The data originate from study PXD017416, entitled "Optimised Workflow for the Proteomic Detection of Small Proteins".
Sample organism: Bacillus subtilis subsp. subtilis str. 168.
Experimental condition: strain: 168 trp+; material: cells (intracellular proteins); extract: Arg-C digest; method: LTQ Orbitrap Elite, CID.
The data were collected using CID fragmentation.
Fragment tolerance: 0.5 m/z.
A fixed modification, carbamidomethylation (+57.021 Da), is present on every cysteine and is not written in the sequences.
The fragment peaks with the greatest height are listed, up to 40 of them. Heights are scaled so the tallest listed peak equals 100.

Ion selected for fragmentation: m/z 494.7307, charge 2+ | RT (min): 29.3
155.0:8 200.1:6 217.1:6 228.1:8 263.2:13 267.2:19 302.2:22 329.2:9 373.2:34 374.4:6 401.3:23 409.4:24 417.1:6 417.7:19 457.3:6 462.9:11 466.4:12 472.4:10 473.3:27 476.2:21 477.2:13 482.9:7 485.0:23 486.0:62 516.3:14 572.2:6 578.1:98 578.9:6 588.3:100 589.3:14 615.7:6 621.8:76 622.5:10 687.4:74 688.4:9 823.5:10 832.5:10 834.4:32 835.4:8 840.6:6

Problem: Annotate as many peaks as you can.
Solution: y4+ 473.3, y5+ 588.3, y6+ 687.4, y7+ 834.4, y7++ 417.7, y8++ 466.4, b2+ 155.0, b3+ 302.2, b4+ 401.3, b5+ 516.3, b8+ 823.5, y8-H2O++ 457.3, precursor-H2O++ 486.0, y5+ M+1 589.3, y6+ M+1 688.4, y7+ M+1 835.4

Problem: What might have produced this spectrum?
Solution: GPFVDGHLM(ox) (prob. 98%)